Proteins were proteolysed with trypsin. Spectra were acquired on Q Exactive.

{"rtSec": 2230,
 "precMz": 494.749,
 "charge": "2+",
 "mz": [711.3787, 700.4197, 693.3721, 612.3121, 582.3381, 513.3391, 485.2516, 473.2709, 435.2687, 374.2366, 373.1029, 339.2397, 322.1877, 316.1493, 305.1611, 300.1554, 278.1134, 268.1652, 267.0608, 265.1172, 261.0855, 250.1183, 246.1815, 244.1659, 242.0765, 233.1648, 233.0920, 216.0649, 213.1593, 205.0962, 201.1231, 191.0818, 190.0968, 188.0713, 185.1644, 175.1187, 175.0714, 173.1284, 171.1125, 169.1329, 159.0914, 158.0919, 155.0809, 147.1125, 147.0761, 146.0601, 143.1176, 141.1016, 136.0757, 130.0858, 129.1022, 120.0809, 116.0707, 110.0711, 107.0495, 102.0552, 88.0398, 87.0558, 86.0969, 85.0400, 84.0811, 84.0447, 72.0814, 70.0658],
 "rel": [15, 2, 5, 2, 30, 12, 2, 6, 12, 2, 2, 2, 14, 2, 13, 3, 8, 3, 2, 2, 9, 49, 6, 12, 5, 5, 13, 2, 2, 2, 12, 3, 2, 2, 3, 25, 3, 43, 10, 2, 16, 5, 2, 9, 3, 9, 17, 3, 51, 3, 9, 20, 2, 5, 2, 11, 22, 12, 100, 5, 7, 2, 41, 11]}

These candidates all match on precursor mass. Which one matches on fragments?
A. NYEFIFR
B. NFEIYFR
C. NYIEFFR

A, NYEFIFR.

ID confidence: confident
Assignments: {"y1": 175.1187, "y2": 322.1877, "y3": 435.2687, "y4": 582.3381, "y5": 711.3787, "b2": 278.1134, "y1-NH3": 158.0919, "y2-NH3": 305.1611, "y5-H2O": 693.3721, "b2-NH3": 261.0855, "a1": 87.0558, "a2": 250.1183, "imm E-H2O": 84.0447, "imm L/I": 86.0969, "imm E": 102.0552, "imm F": 120.0809, "imm Y": 136.0757}